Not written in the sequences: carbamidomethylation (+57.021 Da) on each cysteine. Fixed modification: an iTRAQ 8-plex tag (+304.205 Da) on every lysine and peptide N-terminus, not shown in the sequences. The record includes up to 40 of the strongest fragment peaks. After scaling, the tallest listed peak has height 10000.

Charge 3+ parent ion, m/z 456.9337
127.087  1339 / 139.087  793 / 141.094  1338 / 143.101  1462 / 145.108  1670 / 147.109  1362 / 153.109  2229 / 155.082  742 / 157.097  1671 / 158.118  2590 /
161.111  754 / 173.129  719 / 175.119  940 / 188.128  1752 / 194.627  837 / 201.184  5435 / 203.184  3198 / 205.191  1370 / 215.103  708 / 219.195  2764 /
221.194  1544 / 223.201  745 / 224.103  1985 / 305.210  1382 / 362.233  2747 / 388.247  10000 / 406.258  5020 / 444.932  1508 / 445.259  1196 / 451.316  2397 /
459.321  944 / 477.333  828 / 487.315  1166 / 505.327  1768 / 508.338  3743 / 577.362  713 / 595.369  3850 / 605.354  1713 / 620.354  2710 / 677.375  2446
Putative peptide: TVDGPSGK [near certain, 99%]
PTMs: only the fixed ones
Chemical formula: C45[13C]14H101N15[15N]2O19
Monoisotopic mass: 1367.7870 Da
Explained intensity: 32%
Bond coverage: 7 of 7
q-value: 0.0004
Residues whose order the peaks leave open: none
Matched peaks: y1+ at 451.316 | y2+ at 508.338 | y3+ at 595.369 | b1+ at 406.258 | b2+ at 505.327 | b3+ at 620.354 | b4+ at 677.375 | y3-H2O+ at 577.362 | b2-H2O+ at 487.315 | a2+ at 477.333 | intact tag at 305.210

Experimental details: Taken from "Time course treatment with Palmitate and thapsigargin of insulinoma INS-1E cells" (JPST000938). The biological source of the sample is Rattus rattus. Conditions of this sample: material: INS-1E insulinoma cells; strain: INS-1E. The digest was prepared with trypsin. Recorded with HCD fragmentation (instrument: LTQ Orbitrap Velos).